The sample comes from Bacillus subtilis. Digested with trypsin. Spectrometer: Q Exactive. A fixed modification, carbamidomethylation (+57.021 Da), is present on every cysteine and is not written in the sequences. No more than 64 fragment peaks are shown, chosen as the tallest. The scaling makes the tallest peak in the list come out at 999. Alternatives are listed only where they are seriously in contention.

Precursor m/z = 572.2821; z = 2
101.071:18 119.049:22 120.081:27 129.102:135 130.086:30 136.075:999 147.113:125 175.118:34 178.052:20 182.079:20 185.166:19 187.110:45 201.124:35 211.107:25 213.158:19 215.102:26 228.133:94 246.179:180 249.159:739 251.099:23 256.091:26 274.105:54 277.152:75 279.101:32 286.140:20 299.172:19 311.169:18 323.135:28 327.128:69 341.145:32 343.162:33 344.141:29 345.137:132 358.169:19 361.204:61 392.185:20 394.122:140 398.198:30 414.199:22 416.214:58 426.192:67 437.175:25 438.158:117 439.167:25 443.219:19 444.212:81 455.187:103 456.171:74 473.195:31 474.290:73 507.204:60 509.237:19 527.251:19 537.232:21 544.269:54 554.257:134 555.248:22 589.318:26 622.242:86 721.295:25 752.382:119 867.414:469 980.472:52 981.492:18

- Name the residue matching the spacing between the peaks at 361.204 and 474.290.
  It works out to 113.086, which fits leucine or isoleucine (L/I) (residue mass 113.084).

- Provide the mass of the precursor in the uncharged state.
  First m/z − 1.00728, then × 2: 1142.550 Da.

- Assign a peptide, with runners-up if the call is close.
  YIDYDLDVK
Confidence: firm, 99%
Not ruled out: none found

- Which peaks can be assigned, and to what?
  136.075 imm. Y, 249.159 a2, 867.414 y7, 246.179 y2, 394.122 int DYD, 129.102 y1-H2O, 147.113 y1, 752.382 y6, 277.152 b2, 474.290 y4, 361.204 y3, 507.204 int IDYD, 187.110 int DV-CO, 130.086 y1-NH3, 215.102 int DV, 589.318 y5, 555.248 b4, 537.232 b4-H2O, 392.185 b3, 527.251 a4

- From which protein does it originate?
  Nucleoside triphosphate/diphosphate phosphatase (ygaC, Q796Z1), residues 101 to 109.

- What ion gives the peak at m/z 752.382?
  The peak at m/z 752.382 is assigned to y6, which represents the last 6 residues (YDLDVK), charge 1+.